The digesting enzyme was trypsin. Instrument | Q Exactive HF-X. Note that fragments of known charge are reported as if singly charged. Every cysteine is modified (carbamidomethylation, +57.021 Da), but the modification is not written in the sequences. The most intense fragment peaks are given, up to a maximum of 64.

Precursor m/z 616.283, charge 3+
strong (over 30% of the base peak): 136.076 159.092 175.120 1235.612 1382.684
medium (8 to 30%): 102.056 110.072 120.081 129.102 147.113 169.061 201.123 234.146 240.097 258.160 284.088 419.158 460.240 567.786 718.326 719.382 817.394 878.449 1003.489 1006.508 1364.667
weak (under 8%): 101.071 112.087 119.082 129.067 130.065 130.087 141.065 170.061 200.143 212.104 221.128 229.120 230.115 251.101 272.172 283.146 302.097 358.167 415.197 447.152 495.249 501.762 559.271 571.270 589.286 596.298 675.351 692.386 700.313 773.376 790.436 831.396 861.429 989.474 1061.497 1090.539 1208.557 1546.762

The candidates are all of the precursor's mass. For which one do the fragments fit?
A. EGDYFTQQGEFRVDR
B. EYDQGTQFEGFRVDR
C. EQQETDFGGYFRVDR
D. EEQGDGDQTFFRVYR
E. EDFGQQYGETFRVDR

Option A, EGDYFTQQGEFRVDR.

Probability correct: 99%
Explained peaks: 101.071 immonium Q, 102.056 a1, 112.087 immonium R-NH3, 120.081 immonium F, 136.076 immonium Y, 169.061 b2-H2O, 175.120 y1, 212.104 int(TQ-H2O), 230.115 int(TQ), 284.088 b3-H2O, 302.097 b3, 415.197 int(TQQG), 447.152 b4-H2O, 495.249 y8-NH3²⁺, 559.271 y9-NH3²⁺, 567.786 y9²⁺, 675.351 y5-NH3, 692.386 y5, 773.376 y12²⁺, 861.429 y7-NH3, 878.449 y7, 989.474 y8-NH3, 1006.508 y8, 1235.612 y10, 1364.667 y11-H2O, 1382.684 y11